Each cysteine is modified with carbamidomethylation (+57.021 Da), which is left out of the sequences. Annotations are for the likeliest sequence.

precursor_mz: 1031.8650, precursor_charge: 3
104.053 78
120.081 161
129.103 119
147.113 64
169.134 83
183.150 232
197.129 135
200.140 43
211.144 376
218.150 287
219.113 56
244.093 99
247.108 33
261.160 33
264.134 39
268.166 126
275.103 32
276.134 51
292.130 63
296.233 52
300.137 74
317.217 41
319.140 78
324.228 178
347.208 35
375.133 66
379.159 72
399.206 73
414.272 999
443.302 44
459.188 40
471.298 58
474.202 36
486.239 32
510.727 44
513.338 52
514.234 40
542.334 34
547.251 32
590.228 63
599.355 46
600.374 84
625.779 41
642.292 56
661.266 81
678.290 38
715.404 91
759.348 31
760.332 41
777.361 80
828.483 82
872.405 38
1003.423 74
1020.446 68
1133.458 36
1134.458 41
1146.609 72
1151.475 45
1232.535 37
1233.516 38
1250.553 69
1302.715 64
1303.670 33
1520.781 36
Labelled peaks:
- M immonium, 104.05
- F immonium, 120.08
- y1-H2O, 129.10
- y1, 147.11
- internal VP-CO, 169.13
- internal PL-CO, 183.15
- internal VP, 197.13
- y2-H2O, 200.14
- internal PL, 211.14
- y2, 218.15
- internal FA, 219.11
- internal NE, 244.09
- internal IF, 261.16
- a2, 264.13
- internal PVA, 268.17
- b2-NH3, 275.10
- internal FAG, 276.13
- b2, 292.13
- internal PMA, 300.14
- y3, 317.22
- internal NGF, 319.14
- internal PLI, 324.23
- internal NEM, 375.13
- b3, 379.16
- internal PMAV, 399.21
- y4, 414.27
- b4-NH3, 459.19
- internal PLIF, 471.30
- internal VNEM, 474.20
- y5, 513.34
- internal PLIFA, 542.33
- b5-NH3, 590.23
- internal PLIFAG, 599.36
- y6, 600.37
- internal PMAVNE, 642.29
- b6-NH3, 661.27
- b6, 678.29
- y7, 715.40
- b7-H2O, 759.35
- b7-NH3, 760.33
- b7, 777.36
- y8, 828.48
- b9-NH3, 1003.42
- b9, 1020.45
- b10-H2O, 1133.46
- b10-NH3, 1134.46
- y11, 1146.61
- b10, 1151.48
- b11-H2O, 1232.54
- b11-NH3, 1233.52
- b11, 1250.55
- y13, 1302.72
Top hit: QYSPMAVNEMVPLIFAGVNGFLDSVPVAK
Confidence in the match: 0.99
Modified residues: none
Chemical formula: C142H221N33O40S2
Calculated mass: 3092.5715 Da
Mass error: +0.5 ppm
Bonds covered: 17 of 28
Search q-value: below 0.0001
Source protein: ATP synthase subunit alpha, mitochondrial (atp-1, P37211)
Protein positions: 473-501
Protein's organism: Neurospora crassa
Precursor neutral mass: 3092.573 Da

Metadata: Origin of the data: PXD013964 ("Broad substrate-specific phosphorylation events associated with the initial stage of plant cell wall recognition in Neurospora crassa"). Material from Neurospora crassa was analysed. Sample conditions: strain: FGSC 2489; genotype: wild type; medium: Vogel's salts, pre-grown on 2% sucrose; treatment: D-galacturonic acid + L-rhamnose; dose: 1 mM each; time: 2 minute. Protease: trypsin. Data were collected on Q Exactive.